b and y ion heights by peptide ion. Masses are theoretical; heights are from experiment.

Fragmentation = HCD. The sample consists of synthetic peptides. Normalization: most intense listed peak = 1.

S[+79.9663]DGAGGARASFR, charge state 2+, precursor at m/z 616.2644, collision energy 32
175.119 Th, 0.09 (y1)
322.187 Th, 0.01 (y2)
382.712 Th, 0.02 (y7^2)
409.219 Th, 0.02 (y3)
411.222 Th, 0.03 (y8^2)
446.741 Th, 0.02 (y9^2)
475.252 Th, 1.00 (y10^2)
480.257 Th, 0.04 (y4)
532.765 Th, 0.38 (y11^2)

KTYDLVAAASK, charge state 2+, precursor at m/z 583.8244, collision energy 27
147.113 Th, 0.12 (y1)
230.150 Th, 0.13 (b2)
234.145 Th, 0.25 (y2)
305.182 Th, 0.12 (y3)
376.219 Th, 0.11 (y4)
393.213 Th, 0.03 (b3)
396.219 Th, 0.02 (b7^2)
431.737 Th, 0.04 (b8^2)
447.256 Th, 0.25 (y5)
508.240 Th, 0.14 (b4)
510.772 Th, 0.02 (b10^2)
546.325 Th, 0.21 (y6)
621.324 Th, 0.05 (b5)
659.409 Th, 0.25 (y7)
720.393 Th, 0.09 (b6)
774.436 Th, 0.26 (y8)
791.430 Th, 0.09 (b7)
862.467 Th, 0.13 (b8)
933.504 Th, 0.13 (b9)
937.499 Th, 0.77 (y9)
1020.536 Th, 0.24 (b10)
1038.547 Th, 1.00 (y10)

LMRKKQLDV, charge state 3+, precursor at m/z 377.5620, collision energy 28
118.086 Th, 0.29 (y1)
233.113 Th, 0.11 (y2)
245.132 Th, 0.02 (b2)
393.244 Th, 0.28 (b6^2)
401.233 Th, 0.03 (b3)
443.777 Th, 0.04 (y7^2)
449.786 Th, 0.31 (b7^2)
507.300 Th, 1.00 (b8^2)
509.297 Th, 0.37 (y8^2)
529.328 Th, 0.06 (b4)
657.423 Th, 0.09 (b5)
785.481 Th, 0.06 (b6)

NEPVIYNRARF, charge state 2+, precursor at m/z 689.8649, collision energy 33
244.093 Th, 0.15 (b2)
322.187 Th, 0.01 (y2)
341.146 Th, 0.06 (b3)
393.224 Th, 0.03 (y3)
413.720 Th, 0.01 (y6^2)
440.214 Th, 0.04 (b4)
470.262 Th, 0.02 (y7^2)
553.298 Th, 0.02 (b5)
568.322 Th, 1.00 (y9^2)
607.325 Th, 0.09 (b10^2)
632.844 Th, 0.06 (y10^2)
663.369 Th, 0.02 (y5)
826.432 Th, 0.03 (y6)
939.516 Th, 0.02 (y7)
986.505 Th, 0.01 (b8)
1038.584 Th, 0.01 (y8)
1135.637 Th, 0.06 (y9)

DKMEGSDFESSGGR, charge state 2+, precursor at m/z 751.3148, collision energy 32
175.119 Th, 0.07 (y1)
232.140 Th, 0.01 (y2)
244.129 Th, 0.49 (b2)
289.162 Th, 0.06 (y3)
375.170 Th, 0.38 (b3)
376.194 Th, 0.08 (y4)
463.226 Th, 0.29 (y5)
504.212 Th, 0.16 (b4)
561.234 Th, 0.04 (b5)
564.234 Th, 0.01 (y11^2)
592.269 Th, 0.16 (y6)
629.754 Th, 0.02 (y12^2)
648.266 Th, 0.04 (b6)
693.801 Th, 0.18 (y13^2)
739.337 Th, 0.44 (y7)
763.293 Th, 0.06 (b7)
854.364 Th, 0.22 (y8)
941.396 Th, 0.24 (y9)
998.417 Th, 1.00 (y10)
1039.404 Th, 0.02 (b9)
1127.460 Th, 0.85 (y11)
1258.500 Th, 0.78 (y12)

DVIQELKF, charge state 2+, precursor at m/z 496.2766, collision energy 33
166.086 Th, 0.93 (y1)
215.103 Th, 0.98 (b2)
294.181 Th, 0.92 (y2)
328.187 Th, 0.15 (b3)
332.687 Th, 0.03 (y5^2)
389.229 Th, 0.28 (y6^2)
407.265 Th, 0.41 (y3)
456.245 Th, 0.03 (b4)
536.308 Th, 0.44 (y4)
585.288 Th, 0.19 (b5)
664.366 Th, 0.72 (y5)
698.372 Th, 0.04 (b6)
777.451 Th, 1.00 (y6)
876.519 Th, 0.05 (y7)

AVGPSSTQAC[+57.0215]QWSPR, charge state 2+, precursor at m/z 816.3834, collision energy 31
171.113 Th, 0.13 (b2)
175.119 Th, 0.26 (y1)
272.172 Th, 0.61 (y2)
359.204 Th, 0.71 (y3)
545.283 Th, 0.26 (y4)
673.342 Th, 0.32 (y5)
702.820 Th, 0.48 (y12^2)
731.331 Th, 0.73 (y13^2)
833.372 Th, 0.77 (y6)
904.409 Th, 1.00 (y7)
1032.468 Th, 0.75 (y8)
1133.516 Th, 0.75 (y9)
1220.548 Th, 0.44 (y10)
1307.580 Th, 0.33 (y11)
1461.654 Th, 0.12 (y13)

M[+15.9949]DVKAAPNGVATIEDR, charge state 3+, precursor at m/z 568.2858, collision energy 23
175.119 Th, 0.04 (y1)
263.070 Th, 0.04 (b2)
290.146 Th, 0.06 (y2)
317.164 Th, 0.10 (y5^2)
352.682 Th, 0.14 (y6^2)
362.138 Th, 0.06 (b3)
365.184 Th, 0.06 (b7^2)
402.217 Th, 0.04 (y7^2)
419.188 Th, 0.24 (y3)
422.205 Th, 0.02 (b8^2)
450.716 Th, 0.20 (b9^2)
500.250 Th, 0.10 (b10^2)
532.273 Th, 0.35 (y4)
535.769 Th, 0.06 (b11^2)
561.270 Th, 0.04 (b5)
632.307 Th, 0.29 (b6)
633.320 Th, 0.65 (y5)
704.357 Th, 1.00 (y6)
729.360 Th, 0.04 (b7)
803.426 Th, 0.06 (y7)
860.447 Th, 0.10 (y8)
900.424 Th, 0.12 (b9)